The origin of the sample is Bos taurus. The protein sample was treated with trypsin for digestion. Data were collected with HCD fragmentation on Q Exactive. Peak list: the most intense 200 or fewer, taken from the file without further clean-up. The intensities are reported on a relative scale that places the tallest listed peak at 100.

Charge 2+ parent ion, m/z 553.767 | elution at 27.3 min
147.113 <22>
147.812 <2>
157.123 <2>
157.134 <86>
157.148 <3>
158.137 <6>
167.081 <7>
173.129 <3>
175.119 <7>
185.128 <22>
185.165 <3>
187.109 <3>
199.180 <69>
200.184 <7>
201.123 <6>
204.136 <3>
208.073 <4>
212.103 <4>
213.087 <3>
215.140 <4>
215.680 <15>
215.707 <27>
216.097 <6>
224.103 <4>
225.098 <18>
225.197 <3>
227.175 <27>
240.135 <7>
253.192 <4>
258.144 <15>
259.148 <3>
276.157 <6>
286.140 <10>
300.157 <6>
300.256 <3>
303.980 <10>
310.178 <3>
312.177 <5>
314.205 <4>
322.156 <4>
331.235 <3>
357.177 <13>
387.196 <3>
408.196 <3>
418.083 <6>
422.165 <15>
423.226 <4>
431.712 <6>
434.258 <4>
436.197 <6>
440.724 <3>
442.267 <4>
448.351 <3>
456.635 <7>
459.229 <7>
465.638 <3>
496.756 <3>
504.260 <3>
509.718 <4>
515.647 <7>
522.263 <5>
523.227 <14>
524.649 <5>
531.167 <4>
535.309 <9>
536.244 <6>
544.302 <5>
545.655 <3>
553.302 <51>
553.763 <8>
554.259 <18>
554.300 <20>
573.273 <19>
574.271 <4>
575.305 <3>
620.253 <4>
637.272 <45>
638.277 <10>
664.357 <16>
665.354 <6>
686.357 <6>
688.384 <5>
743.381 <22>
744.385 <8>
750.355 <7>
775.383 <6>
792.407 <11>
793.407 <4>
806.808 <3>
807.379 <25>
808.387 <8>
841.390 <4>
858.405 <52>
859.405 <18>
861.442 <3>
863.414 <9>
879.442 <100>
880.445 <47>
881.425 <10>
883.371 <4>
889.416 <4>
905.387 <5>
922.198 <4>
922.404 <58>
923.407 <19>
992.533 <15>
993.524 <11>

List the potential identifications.
AIDGLNSNM(+15.99)R
Reliability: firm

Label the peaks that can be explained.
157.13: a2
922.40: y8
858.41: y8-CH4SO
637.27: y5
807.38: y7
185.13: b2
743.38: y7-CH4SO
573.27: y5-CH4SO
923.41: y8 iso1
859.41: y8-CH4SO iso1
523.23: y4
357.18: b4
638.28: y5 iso1
286.14: int IDG
808.39: y7 iso1
744.39: y7-CH4SO iso1
553.76: precursor²⁺
175.12: y1
459.23: y4-CH4SO
750.36: y6
300.16: b3
158.14: a2 iso1
436.20: y3
686.36: y6-CH4SO
574.27: y5-CH4SO iso1
322.16: y2
Apparently also in the isolation window: ILSQETSTVK, 2+, precursor 553.31. Ions: y1 147.11, b2 227.18, b3 314.21, y4 434.26, b4 442.27, y5 535.31, y7 792.41, y8 879.44, y9 992.53